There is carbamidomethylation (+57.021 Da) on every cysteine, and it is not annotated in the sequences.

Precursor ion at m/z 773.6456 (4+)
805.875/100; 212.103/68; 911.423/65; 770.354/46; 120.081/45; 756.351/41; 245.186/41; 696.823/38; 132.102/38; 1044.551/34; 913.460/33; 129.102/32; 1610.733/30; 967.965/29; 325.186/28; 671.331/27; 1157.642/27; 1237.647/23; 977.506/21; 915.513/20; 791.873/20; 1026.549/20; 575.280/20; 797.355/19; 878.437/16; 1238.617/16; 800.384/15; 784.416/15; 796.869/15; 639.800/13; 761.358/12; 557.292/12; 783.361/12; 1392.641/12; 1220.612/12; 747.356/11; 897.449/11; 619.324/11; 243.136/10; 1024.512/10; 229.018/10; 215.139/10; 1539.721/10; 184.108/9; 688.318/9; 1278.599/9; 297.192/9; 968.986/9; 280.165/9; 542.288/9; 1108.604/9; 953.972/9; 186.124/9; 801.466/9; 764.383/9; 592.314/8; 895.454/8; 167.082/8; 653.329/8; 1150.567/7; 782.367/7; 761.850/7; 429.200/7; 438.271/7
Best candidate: KYGKDATNVGDEGGFAPNILENKEGLELL (secure, 99%)
Mods: none | Chemical formula: C136H215N35O47 | Calculated monoisotopic mass: 3090.5510 Da | Explained intensity: 68% | Bond coverage: 15 of 28 | Observed mass: 3090.553 Da | Order not fixed by the main ion series: K1-D5, A6-N8, G10-D11, P17-N18, K23-E27
Fragment annotation:
805.875/100 (b16++); 212.103/68 (int PN); 911.423/65 (b18++); 770.354/46 (b15++); 120.081/45 (imm(F)); 756.351/41 (?); 245.186/41 (y2); 696.823/38 (b14++); 132.102/38 (y1); 1044.551/34 (y9); 913.460/33 (?); 129.102/32 (?); 1610.733/30 (b16); 967.965/29 (b19++); 325.186/28 (int PNI); 671.331/27 (?); 1157.642/27 (y10); 1237.647/23 (?); 977.506/21 (b9); 915.513/20 (y8); 791.873/20 (?); 1026.549/20 (y9-H2O); 575.280/20 (b11++); 797.355/19 (b16-NH3++); 878.437/16 (b8); 1238.617/16 (?); 800.384/15 (?); 784.416/15 (?); 796.869/15 (b16-H2O++); 639.800/13 (b12++); 761.358/12 (b15-H2O++); 557.292/12 (?); 783.361/12 (?); 1392.641/12 (b14); 1220.612/12 (?); 747.356/11 (?); 897.449/11 (?); 619.324/11 (?); 243.136/10 (int LE); 1024.512/10 (b20++); 229.018/10 (?); 215.139/10 (int LE-CO); 1539.721/10 (b15); 184.108/9 (int PN-CO); 688.318/9 (?); 1278.599/9 (b12); 297.192/9 (?); 968.986/9 (?); 280.165/9 (?); 542.288/9 (?); 1108.604/9 (?); 953.972/9 (?); 186.124/9 (int GK); 801.466/9 (y7); 764.383/9 (?); 592.314/8 (b5); 895.454/8 (?); 167.082/8 (?); 653.329/8 (?); 1150.567/7 (?); 782.367/7 (?); 761.850/7 (b15-NH3++); 429.200/7 (int EGLE); 438.271/7 (int PNIL)

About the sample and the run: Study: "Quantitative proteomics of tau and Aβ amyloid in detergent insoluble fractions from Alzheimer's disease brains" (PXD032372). The specimen is from Homo sapiens. Sample details: material: frontal cortex; clinical group: Alzheimer's disease. Digestion enzyme: Lys-N. Spectra were acquired by HCD fragmentation; the instrument was Orbitrap Eclipse.